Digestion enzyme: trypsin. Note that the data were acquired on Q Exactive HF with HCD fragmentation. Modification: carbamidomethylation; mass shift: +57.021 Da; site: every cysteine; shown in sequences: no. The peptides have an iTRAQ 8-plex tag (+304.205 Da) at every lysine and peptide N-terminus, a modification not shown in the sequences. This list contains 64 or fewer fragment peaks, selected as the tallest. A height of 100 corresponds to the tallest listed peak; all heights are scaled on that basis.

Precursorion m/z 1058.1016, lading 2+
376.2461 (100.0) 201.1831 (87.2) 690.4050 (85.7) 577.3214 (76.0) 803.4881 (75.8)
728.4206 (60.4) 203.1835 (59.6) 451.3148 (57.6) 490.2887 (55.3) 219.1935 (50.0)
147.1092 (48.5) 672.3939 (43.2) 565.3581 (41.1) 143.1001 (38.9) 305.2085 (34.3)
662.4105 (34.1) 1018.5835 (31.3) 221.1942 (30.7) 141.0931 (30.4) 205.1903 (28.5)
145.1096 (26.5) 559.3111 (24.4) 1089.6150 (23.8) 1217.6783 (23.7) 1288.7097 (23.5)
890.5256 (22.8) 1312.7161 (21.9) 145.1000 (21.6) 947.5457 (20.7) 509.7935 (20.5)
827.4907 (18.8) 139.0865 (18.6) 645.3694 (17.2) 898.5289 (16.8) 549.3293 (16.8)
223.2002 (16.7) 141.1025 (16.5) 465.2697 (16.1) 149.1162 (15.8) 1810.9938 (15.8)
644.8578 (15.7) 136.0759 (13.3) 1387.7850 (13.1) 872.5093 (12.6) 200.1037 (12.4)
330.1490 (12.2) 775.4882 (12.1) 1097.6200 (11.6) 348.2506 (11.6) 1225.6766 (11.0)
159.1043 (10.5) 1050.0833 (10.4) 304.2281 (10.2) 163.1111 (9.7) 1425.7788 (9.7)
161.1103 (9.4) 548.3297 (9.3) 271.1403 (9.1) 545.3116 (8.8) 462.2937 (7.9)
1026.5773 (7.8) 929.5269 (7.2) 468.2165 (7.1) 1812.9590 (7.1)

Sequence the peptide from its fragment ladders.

The precursor at m/z 1058.1016, charge 2+, has a neutral mass of 2114.189 Da.

Starting from water plus a proton (19.018), the y series reads from the C-terminus:
y1 451.3148: +432.2970 = K(+304.21)
y2 565.3581: +114.0433 = N
y3 728.4206: +163.0625 = Y
y4 827.4907: +99.0701 = V
y5 898.5289: +71.0382 = A
y6 1026.5773: +128.0484 = Q
y7 1097.6200: +71.0427 = A
y ion 1225.6766: +128.0566 = tentatively Q, or A + G, order unknown
y ion 1312.7161: +87.0395 = S
From the last y ion to the whole peptide (MH+): 802.48 = a gap of unknown composition

b series, read from the N-terminus, starting from a proton (1.007):
b1 376.2461: +375.2388 = A with the terminal +304.21
b2 490.2887: +114.0426 = N
b3 577.3214: +87.0327 = S
b4 690.4050: +113.0836 = L/I
b5 803.4881: +113.0831 = L/I
b6 890.5256: +87.0375 = S
b7 947.5457: +57.0201 = G
b8 1018.5835: +71.0378 = A
b9 1089.6150: +71.0315 = A
b10 1217.6783: +128.0633 = Q
b11 1288.7097: +71.0314 = A
b12 1387.7850: +99.0753 = V
Spacing between the final b ion and MH+ minus water: 709.40 = a gap of unknown composition

Calculated mass 2114.195 Da; matched peptide ANSLISGAAQAVYNK. Note that the steps do not separate L from I.

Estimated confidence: very high
Ion assignments: 136.0759 (imm. Y); 200.1037 (internal AQ); 271.1403 (internal AAQ); 305.2085 (intact tag); 348.2506 (a1+); 376.2461 (b1+); 451.3148 (y1+); 462.2937 (a2+); 490.2887 (b2+); 548.3297 (y2-NH3+); 549.3293 (a3+); 559.3111 (b3-H2O+); 565.3581 (y2+); 577.3214 (b3+); 662.4105 (a4+); 672.3939 (b4-H2O+); 690.4050 (b4+); 728.4206 (y3+); 803.4881 (b5+); 827.4907 (y4+); 872.5093 (b6-H2O+); 890.5256 (b6+); 898.5289 (y5+); 929.5269 (b7-H2O+); 947.5457 (b7+); 1018.5835 (b8+); 1026.5773 (y6+); 1089.6150 (b9+); 1097.6200 (y7+); 1217.6783 (b10+); 1225.6766 (y9+); 1288.7097 (b11+); 1312.7161 (y10+); 1387.7850 (b12+); 1425.7788 (y11+)